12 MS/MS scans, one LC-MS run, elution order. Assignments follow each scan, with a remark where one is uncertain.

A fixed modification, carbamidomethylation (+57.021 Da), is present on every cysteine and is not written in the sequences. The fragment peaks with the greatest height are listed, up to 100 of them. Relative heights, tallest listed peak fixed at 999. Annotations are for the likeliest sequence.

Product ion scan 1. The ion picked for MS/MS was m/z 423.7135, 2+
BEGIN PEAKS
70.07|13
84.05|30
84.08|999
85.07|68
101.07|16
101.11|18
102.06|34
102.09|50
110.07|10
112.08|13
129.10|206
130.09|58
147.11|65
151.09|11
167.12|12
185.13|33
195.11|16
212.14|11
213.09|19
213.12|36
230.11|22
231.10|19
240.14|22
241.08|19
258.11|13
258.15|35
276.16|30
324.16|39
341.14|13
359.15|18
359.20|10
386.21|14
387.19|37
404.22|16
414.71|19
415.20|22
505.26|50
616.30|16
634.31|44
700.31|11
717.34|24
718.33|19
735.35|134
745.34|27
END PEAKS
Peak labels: none
Plausible peptides: no peptide assigned

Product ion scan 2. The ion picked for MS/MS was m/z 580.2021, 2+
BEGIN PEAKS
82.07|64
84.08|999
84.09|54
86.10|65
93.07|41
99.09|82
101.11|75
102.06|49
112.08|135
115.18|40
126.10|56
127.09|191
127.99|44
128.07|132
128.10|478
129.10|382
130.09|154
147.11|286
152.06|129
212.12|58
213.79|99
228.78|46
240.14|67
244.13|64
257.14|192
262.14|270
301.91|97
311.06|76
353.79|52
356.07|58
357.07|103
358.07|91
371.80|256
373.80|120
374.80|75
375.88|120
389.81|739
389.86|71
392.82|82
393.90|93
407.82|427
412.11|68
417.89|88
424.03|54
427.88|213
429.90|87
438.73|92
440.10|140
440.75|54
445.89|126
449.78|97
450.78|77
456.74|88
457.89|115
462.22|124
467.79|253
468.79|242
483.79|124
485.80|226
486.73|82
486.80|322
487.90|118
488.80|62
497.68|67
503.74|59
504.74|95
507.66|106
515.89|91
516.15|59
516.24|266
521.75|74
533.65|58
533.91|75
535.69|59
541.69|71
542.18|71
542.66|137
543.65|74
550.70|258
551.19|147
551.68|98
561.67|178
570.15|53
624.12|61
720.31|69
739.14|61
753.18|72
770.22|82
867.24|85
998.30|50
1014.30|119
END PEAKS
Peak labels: 147.11 y1 +K; 262.14 y2 +D; 462.22 y4 +AE; 720.31 y6 +EE; 516.15 y8²⁺ +E[+52.9115]E; 311.06 b2 +KE[+52.9115]; 440.10 b3 +E; 129.10 y1-H2O; 130.09 y1-NH3; 244.13 y2-H2O; 101.11 a1; 412.11 a3; 84.08 imm(K-NH3); 102.06 imm(E)
Plausible peptides:
  KEEEEAEDK with an iron(III) ion in place of three protons (+52.911 Da); the site is not settled: 40%
  other: 60%

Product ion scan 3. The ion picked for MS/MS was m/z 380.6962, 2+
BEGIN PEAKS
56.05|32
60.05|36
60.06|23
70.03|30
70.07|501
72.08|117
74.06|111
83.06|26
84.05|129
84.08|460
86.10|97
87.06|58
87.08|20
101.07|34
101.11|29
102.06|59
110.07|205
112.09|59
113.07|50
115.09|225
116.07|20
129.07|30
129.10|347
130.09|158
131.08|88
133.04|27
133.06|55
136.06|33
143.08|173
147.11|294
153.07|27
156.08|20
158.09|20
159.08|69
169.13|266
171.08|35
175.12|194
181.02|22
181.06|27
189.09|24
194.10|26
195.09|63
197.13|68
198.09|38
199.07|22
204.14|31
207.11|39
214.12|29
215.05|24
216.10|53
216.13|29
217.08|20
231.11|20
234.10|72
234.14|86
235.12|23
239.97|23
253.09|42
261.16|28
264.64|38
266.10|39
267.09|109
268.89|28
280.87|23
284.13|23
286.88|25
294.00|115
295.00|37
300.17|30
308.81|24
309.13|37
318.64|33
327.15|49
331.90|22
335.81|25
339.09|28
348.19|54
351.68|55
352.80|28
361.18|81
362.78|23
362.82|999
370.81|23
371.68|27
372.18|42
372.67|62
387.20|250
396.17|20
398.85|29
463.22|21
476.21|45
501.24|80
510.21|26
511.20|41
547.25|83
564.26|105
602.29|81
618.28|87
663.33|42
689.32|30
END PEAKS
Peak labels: 147.11 y1 +K; 261.16 y2 +N; 348.19 y3 +S; 463.22 y4 +D; 564.26 y5 +T; 663.33 y6 +V; 197.13 b2 +PV; 129.10 y1-H2O; 130.09 y1-NH3; 169.13 a2; 372.18 prec-NH3²⁺; 60.05 imm(S); 70.07 imm(P); 72.08 imm(V); 74.06 imm(T); 84.08 imm(K-NH3); 87.06 imm(N); 101.11 imm(K)
Plausible peptides:
  PVTDSNK: 90%

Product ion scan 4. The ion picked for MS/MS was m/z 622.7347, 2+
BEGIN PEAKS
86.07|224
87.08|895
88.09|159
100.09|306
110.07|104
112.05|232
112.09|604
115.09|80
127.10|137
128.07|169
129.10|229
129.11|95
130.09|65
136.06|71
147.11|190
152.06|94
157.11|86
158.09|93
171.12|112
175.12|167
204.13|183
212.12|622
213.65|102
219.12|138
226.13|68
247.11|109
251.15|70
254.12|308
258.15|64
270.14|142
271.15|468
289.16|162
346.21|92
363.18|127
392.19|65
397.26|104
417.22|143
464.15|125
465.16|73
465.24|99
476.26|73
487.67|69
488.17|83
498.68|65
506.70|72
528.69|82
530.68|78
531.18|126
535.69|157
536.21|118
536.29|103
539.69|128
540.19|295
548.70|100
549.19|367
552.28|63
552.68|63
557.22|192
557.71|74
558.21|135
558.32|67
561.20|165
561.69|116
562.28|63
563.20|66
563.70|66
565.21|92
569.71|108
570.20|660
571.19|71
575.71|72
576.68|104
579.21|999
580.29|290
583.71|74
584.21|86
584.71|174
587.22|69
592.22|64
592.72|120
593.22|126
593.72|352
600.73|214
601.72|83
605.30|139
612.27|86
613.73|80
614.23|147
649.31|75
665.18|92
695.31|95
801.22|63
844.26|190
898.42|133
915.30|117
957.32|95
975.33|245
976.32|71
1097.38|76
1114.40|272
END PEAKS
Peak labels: 175.12 y1 +R; 289.16 y3 +GG; 417.22 y4 +Q; 580.29 y5 +Y; 695.31 y6 +D; 487.67 y8²⁺ +PE[+52.9115]; 271.15 b2 +NR; 665.18 b5 +PE[+52.9115]D; 535.69 b9²⁺; 157.11 y1-H2O; 158.09 y1-NH3; 254.12 b2-NH3; 613.73 prec-H2O²⁺; 614.23 prec-NH3²⁺; 112.09 imm(R-NH3); 129.11 imm(R); 488.17 y8²⁺ iso1
Plausible peptides:
  NRPEDYQGGR plus an iron(III) ion in place of three protons (+52.911 Da), site not determined: 40%
  other: 60%

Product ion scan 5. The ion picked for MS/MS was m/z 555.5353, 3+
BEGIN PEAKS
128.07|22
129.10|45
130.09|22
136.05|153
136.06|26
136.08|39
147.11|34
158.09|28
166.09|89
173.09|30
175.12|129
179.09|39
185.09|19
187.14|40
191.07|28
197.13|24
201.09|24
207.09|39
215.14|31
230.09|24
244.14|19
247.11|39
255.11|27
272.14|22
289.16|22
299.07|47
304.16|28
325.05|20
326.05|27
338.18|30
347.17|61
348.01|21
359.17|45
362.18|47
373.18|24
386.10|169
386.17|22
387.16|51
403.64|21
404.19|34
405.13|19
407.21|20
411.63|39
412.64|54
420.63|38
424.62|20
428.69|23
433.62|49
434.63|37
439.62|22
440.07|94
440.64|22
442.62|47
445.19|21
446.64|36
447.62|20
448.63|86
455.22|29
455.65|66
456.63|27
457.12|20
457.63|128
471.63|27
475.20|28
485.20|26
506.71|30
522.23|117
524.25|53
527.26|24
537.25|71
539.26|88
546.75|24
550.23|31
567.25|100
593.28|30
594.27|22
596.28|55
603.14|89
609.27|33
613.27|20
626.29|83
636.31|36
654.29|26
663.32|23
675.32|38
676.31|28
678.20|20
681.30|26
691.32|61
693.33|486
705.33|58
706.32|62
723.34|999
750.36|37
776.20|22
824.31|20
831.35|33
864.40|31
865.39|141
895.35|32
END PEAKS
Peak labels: 175.12 y1 +R; 338.18 y2 +Y; 539.26 y5 +GGS; 626.29 y6 +S; 723.34 y7 +P; 362.18 y7²⁺; 613.27 y11²⁺; 272.14 b2 +DR; 440.07 b3 +D[+52.9115]; 603.14 b4 +Y; 471.63 b7²⁺ +SDH; 158.09 y1-NH3; 407.21 y3-H2O; 522.23 y5-NH3; 609.27 y6-NH3; 705.33 y7-H2O; 706.32 y7-NH3; 255.11 b2-NH3; 244.14 a2; 136.08 imm(Y)
Plausible peptides:
  DRDYSDHPSGGSYR, carrying an iron(III) ion in place of three protons (+52.911 Da) at an undetermined site: 90%

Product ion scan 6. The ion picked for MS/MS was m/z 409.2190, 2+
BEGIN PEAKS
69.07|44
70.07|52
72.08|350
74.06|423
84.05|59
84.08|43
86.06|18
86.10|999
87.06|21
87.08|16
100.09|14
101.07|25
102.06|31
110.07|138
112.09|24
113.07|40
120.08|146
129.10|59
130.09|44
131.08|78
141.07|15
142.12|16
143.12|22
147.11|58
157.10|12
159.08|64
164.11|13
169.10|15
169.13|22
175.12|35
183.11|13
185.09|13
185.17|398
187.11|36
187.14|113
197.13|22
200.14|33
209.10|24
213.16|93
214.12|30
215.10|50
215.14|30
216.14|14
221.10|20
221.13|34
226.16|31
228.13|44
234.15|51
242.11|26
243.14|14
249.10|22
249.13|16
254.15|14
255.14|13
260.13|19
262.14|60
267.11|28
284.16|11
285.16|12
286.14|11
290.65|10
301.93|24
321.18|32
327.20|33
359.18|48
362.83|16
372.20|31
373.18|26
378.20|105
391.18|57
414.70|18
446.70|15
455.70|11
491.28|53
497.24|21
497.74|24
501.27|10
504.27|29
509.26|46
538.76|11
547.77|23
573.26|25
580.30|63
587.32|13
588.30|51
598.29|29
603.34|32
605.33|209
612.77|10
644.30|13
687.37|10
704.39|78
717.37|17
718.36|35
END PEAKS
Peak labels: 147.11 y1 +K; 262.14 y2 +D; 391.18 y3 +E; 504.27 y4 +L; 603.34 y5 +V; 718.36 y6 +D; 215.10 b2 +VD; 129.10 y1-H2O; 130.09 y1-NH3; 373.18 y3-H2O; 187.11 a2; 72.08 imm(V); 84.05 imm(E-H2O); 84.08 imm(K-NH3); 86.10 imm(L/I); 102.06 imm(E)
Plausible peptides:
  VDVLEDK: 45%
  VDVIEDK: 45%
  other: 10%
The sequence fits with Ile and with Leu.

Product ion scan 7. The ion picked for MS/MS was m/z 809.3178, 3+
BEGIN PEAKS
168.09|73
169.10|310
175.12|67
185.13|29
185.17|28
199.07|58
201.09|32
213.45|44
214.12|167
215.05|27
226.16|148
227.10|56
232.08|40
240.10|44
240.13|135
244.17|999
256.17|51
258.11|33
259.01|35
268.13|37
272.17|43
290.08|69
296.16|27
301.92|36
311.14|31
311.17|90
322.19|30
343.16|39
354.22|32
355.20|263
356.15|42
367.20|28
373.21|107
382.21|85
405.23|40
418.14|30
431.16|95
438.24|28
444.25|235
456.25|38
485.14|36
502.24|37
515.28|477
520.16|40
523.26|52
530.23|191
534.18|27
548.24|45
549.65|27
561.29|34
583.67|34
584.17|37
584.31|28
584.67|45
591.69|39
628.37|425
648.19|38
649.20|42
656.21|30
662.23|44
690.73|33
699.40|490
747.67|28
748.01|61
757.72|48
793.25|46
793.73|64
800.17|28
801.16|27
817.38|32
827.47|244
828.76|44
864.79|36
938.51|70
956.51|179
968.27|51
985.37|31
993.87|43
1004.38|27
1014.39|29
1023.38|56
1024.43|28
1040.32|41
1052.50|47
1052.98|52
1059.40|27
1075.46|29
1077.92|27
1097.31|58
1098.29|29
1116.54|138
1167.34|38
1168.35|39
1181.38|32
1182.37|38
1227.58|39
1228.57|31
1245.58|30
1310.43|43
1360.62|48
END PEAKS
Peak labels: 244.17 y2 +PK; 373.21 y3 +E; 444.25 y4 +A; 515.28 y5 +A; 628.37 y6 +L; 699.40 y7 +A; 827.47 y8 +Q; 956.51 y9 +E; 1116.54 y10 +C; 1245.58 y11 +E; 1360.62 y12 +D; 214.12 b3 +AAA; 311.17 b4 +P; 382.21 b5 +A; 1181.38 b11; 226.16 y2-H2O; 355.20 y3-H2O; 405.23 y8-H2O²⁺; 938.51 y9-H2O; 1227.58 y11-H2O; 1228.57 y11-NH3; 354.22 a5; 169.10 internal AP; 185.13 internal AL; 201.09 internal AE; 227.10 internal EP; 240.10 internal EQ-H2O; 240.13 internal AAP; 256.17 internal ALA; 258.11 internal EQ; 290.08 internal EC; 418.14 internal CEQ; 800.17 internal PE[+52.9115]EEM[+15.9949]D; 1182.37 b11 iso1
Plausible peptides:
  AAAPAPEEEM[+15.9949]DECEQALAAEPK and an iron(III) ion in place of three protons (+52.911 Da), position not fixed by the fragments: 90%

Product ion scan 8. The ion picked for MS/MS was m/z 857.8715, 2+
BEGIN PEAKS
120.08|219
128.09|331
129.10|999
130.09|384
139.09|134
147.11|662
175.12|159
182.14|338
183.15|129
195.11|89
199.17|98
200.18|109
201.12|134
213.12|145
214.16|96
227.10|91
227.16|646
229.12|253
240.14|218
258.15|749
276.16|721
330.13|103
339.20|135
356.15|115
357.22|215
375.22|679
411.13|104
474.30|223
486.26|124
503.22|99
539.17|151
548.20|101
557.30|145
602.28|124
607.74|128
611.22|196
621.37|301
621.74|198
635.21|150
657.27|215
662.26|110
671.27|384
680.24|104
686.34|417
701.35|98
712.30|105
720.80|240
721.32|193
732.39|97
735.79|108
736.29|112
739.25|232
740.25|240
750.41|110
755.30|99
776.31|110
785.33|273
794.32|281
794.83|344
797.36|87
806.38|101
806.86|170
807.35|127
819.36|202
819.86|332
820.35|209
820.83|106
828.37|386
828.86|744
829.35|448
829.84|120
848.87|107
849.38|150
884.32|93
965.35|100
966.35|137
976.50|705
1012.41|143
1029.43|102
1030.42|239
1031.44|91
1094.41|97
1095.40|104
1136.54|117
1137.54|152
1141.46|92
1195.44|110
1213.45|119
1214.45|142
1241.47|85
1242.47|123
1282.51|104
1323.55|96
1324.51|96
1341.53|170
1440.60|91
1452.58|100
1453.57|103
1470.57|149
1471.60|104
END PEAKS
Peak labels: 147.11 y1 +K; 276.16 y2 +E; 375.22 y3 +V; 474.30 y4 +V; 621.37 y5 +F; 750.41 y6 +E; 976.50 y8 +PE; 357.22 b3 +KVE; 486.26 b4 +E; 557.30 b5 +A; 739.25 b6 +E[+52.9115]; 965.35 b8 +PE; 1094.41 b9 +E; 1241.47 b10 +F; 129.10 y1-H2O; 130.09 y1-NH3; 258.15 y2-H2O; 732.39 y6-H2O; 1341.53 y11-NH3; 671.27 y11-NH3²⁺; 1470.57 y12-NH3; 735.79 y12-NH3²⁺; 785.33 y13-NH3²⁺; 339.20 b3-H2O; 662.26 b11-NH3²⁺; 776.31 b13-NH3²⁺; 200.18 a2; 848.87 prec-H2O²⁺; 849.38 prec-NH3²⁺; 330.13 internal EEA; 356.15 internal PEE; 503.22 internal PEEF; 602.28 internal PEEFV; 701.35 internal PEEFVV; 120.08 imm(F); 736.29 y12-NH3²⁺ iso1
Plausible peptides:
  KVEEAEPEEFVVEK with an iron(III) ion in place of three protons (+52.911 Da) (unlocalised): 90%

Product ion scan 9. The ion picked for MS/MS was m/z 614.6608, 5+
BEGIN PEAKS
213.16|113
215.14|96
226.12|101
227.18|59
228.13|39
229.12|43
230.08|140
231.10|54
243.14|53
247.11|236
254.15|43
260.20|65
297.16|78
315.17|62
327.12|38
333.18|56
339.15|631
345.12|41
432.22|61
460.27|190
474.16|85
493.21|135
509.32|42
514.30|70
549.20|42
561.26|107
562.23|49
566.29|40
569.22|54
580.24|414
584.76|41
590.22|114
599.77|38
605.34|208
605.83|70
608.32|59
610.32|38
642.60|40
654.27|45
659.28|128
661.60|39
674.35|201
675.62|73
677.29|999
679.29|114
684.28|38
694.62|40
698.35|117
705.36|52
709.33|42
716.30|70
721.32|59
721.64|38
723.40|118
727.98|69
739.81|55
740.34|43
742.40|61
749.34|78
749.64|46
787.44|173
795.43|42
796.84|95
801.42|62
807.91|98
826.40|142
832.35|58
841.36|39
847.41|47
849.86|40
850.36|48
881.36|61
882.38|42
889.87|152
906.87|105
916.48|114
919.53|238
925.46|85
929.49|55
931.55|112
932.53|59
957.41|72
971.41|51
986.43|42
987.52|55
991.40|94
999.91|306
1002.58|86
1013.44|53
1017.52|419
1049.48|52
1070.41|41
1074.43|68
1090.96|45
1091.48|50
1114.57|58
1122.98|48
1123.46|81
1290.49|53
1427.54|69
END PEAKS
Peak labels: 333.18 y3 +EGK; 493.21 y4 +C; 580.24 y5 +S; 677.29 y6 +P; 339.15 y6²⁺; 684.28 y12²⁺; 841.36 y22³⁺; 247.11 b2 +VM[+15.9949]; 675.62 b17³⁺; 1122.98 b19²⁺ +YG; 315.17 y3-H2O; 562.23 y5-H2O; 659.28 y6-H2O; 327.12 internal PSC-H2O; 345.12 internal PSC; 474.16 internal PSCE
Plausible peptides:
  VM[+15.9949]WNTAVHSEFMHDHADYGFPSCEGK with an M+1 precursor: 70%
  VM[+15.9949]WN[+0.9840]TAVHSEFMHDHADYGFPSCEGK: 20%
Either deamidation, or the instrument picked a heavier isotope.

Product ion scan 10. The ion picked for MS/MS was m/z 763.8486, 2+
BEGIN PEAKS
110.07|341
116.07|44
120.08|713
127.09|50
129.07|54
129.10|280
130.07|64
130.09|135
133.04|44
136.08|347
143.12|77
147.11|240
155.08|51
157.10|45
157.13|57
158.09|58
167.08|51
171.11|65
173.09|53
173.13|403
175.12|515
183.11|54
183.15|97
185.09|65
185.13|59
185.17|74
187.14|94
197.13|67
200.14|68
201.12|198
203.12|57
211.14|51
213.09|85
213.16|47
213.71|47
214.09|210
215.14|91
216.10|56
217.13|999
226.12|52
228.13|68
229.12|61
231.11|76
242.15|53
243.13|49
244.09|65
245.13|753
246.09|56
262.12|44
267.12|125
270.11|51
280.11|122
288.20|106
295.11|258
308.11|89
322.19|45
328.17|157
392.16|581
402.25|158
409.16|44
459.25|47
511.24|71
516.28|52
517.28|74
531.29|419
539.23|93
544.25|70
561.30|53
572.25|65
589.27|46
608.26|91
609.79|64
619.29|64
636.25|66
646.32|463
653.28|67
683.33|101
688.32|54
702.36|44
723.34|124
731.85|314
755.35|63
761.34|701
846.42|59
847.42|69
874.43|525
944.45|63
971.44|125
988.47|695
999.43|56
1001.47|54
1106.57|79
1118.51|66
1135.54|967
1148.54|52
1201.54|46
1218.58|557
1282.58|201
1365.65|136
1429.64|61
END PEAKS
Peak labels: 175.12 y1 +R; 288.20 y2 +I; 402.25 y3 +N; 531.29 y4 +E; 646.32 y5 +D; 761.34 y6 +D; 874.43 y7 +L; 988.47 y8 +N; 1135.54 y9 +F; 1282.58 y10 +M[+15.9949]; 1429.64 y11 +F; 245.13 b2 +PF; 392.16 b3 +M[+15.9949]; 539.23 b4 +F; 653.28 b5 +N; 158.09 y1-NH3; 971.44 y8-NH3; 1118.51 y9-NH3; 1218.58 y10-CH4SO; 1365.65 y11-CH4SO; 328.17 b3-CH4SO; 636.25 b5-NH3; 702.36 b6-CH4SO; 217.13 a2; 511.24 a4; 731.85 prec-CH4SO²⁺; 200.14 internal NL-CO; 201.12 internal LD-CO; 216.10 internal EN-CO; 228.13 internal NL; 229.12 internal LD; 244.09 internal EN; 262.12 internal FN; 267.12 internal FM[+15.9949]-CO; 295.11 internal FM[+15.9949]; 409.16 internal M[+15.9949]FN; 120.08 imm(F)
Plausible peptides:
  PFM[+15.9949]FNLDDENIR: 99%

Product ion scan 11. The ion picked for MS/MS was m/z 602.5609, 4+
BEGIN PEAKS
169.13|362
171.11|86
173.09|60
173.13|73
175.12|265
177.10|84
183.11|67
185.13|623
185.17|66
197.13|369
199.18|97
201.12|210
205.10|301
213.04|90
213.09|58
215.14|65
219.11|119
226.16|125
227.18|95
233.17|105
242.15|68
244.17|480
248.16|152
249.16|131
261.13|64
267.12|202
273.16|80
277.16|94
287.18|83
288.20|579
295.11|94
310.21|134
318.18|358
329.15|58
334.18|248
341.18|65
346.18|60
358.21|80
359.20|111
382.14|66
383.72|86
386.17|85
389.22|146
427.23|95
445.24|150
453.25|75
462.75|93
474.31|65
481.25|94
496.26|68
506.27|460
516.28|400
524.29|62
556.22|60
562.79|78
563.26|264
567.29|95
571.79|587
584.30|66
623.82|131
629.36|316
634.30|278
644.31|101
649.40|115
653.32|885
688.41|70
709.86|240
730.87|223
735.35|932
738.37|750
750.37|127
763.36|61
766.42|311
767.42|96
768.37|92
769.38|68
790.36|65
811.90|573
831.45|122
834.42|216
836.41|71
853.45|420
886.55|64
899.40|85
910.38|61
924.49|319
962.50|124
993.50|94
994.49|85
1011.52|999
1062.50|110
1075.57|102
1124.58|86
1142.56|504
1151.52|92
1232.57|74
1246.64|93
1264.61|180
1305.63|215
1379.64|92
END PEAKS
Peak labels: 175.12 y1 +R; 288.20 y2 +I; 563.26 y4 +CD; 634.30 y5 +A; 735.35 y6 +T; 834.42 y7 +V; 197.13 b2 +PV; 310.21 b3 +I; 688.41 b7; 962.50 b10 +GGC; 1075.57 b11 +I; 1246.64 b14 +GGG; 623.82 b14²⁺; 730.87 b16²⁺ +VD; 169.13 a2; 242.15 internal AAV; 329.15 internal GGVD
Plausible peptides:
  PVIAAVHGGCIGGGVDLVTACDIR: 99%

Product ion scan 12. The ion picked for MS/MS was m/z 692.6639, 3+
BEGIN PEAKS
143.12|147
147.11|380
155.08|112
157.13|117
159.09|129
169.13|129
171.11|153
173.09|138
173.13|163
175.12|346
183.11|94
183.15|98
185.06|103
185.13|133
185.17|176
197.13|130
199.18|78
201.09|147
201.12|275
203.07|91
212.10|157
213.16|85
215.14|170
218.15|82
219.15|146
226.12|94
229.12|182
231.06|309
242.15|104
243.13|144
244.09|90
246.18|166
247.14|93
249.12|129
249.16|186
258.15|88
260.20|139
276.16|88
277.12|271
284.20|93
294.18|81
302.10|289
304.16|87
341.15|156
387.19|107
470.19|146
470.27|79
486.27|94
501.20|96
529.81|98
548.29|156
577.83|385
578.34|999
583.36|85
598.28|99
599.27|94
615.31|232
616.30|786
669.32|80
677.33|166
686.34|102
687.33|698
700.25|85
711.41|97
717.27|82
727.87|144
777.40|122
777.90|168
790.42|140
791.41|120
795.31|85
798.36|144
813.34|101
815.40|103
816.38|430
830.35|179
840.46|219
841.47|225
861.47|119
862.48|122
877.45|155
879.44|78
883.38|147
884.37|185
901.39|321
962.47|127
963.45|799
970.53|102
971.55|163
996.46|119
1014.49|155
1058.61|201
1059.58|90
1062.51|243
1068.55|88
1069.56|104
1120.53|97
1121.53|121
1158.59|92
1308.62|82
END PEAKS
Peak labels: 147.11 y1 +K; 276.16 y2 +E; 616.30 y5 +PN[+0.9840]Q; 687.33 y6 +A; 816.38 y7 +E; 963.45 y8 +F; 1062.51 y9 +V; 201.09 b2 +AE; 501.20 b5 +DNA; 717.27 b7 +DT; 830.35 b8 +L; 901.39 b9 +A; 1014.49 b10 +L; 258.15 y2-H2O; 387.19 y3-NH3; 598.28 y5-H2O; 599.27 y5-NH3; 669.32 y6-H2O; 798.36 y7-H2O; 615.31 y11-NH3²⁺; 700.25 b7-NH3; 813.34 b8-NH3; 883.38 b9-H2O; 884.37 b9-NH3; 996.46 b10-H2O; 173.09 a2; 284.20 internal ALV; 341.15 internal PN[+0.9840]Q; 470.19 internal PN[+0.9840]QE
Plausible peptides:
  AEDNADTLALVFEAPN[+0.9840]QEK: 55%
  AEDNADTLALVFEAPNQ[+0.9840]EK: 40%
The fragments leave the site open.

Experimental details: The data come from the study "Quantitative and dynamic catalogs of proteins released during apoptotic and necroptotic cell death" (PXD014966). Species: Homo sapiens. The study maps proteins released by human myeloid cells undergoing TNF-induced apoptosis or necroptosis using label-free proteomics in time-course experiments. These runs are total proteomes of cells treated with vehicle, a caspase inhibitor, or TNF plus a SMAC mimetic for 1 to 7 hours. Recorded for this sample: time: 7 h; method: label-free. enzyme=trypsin. Ion dissociation was performed by HCD.